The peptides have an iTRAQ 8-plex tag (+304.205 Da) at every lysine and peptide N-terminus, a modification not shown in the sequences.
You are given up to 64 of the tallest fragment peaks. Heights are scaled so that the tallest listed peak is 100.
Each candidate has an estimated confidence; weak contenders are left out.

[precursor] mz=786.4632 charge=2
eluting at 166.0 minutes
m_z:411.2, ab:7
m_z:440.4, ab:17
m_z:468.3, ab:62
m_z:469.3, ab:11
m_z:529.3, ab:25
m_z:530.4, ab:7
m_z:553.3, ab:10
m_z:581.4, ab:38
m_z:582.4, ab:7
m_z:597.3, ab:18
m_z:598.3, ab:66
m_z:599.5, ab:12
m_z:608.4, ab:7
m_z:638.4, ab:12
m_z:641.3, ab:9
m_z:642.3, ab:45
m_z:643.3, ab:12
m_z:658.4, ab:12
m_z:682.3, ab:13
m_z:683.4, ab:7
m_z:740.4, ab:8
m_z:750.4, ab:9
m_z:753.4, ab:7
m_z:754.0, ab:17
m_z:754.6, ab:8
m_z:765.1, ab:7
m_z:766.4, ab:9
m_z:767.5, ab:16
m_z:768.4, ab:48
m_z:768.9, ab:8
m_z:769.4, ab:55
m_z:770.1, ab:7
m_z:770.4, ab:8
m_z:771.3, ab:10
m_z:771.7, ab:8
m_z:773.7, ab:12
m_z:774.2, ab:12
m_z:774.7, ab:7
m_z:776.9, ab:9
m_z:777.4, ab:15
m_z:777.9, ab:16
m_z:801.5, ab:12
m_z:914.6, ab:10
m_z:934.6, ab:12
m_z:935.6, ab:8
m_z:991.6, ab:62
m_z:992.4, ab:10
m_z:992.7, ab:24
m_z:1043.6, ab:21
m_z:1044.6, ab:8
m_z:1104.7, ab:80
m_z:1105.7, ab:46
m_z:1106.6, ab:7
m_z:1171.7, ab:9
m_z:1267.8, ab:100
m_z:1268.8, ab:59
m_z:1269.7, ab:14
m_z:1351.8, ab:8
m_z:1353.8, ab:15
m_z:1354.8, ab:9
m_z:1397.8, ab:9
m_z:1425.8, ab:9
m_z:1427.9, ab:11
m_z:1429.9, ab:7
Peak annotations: 1104.7 (y(9)), 468.3 (b(1)), 991.6 (y(8)), 1105.7 (y(9) iso1), 581.4 (b(2)), 529.3 (y(4)), 1043.6 (b(6)), 440.4 (a(1)), 777.4 (precursor-H2O++), 801.5 (b(4)), 638.4 (b(3)), 934.6 (y(7)), 658.4 (y(5)), 469.3 (b(1) iso1), 914.6 (b(5)), 1397.8 (b(9)), 1171.7 (b(7)), 771.7 (y(6)), 935.6 (y(7) iso1), 1044.6 (b(6) iso1), 754.6 (y(6)-NH3), 582.4 (b(2) iso1), 530.4 (y(4) iso1), 753.4 (y(6)-H2O)
Suggested sequence: YLGYLEQLLR
Chance of being right: 0.99
Other contenders: none in contention
Molecular formula: C67[13C]7H118N17[15N]O19 | Error: +5.9 ppm | Protein: Alpha-S1-casein (CSN1S1, P02662) | Species: Bos taurus | Stretches of unproven order: none

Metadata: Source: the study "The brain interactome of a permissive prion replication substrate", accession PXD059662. Taxonomy: Mus musculus. Sample conditions: material: brain; treatment: in vivo formaldehyde crosslinking (transcardiac perfusion); extract: anti-PrP immunoprecipitation eluate (HuM-D18 Fab), tryptic peptides. Cleavage enzyme: trypsin. Note that the data were acquired on Orbitrap Fusion with CID fragmentation. Fragment m/z values are accurate only to about 0.5.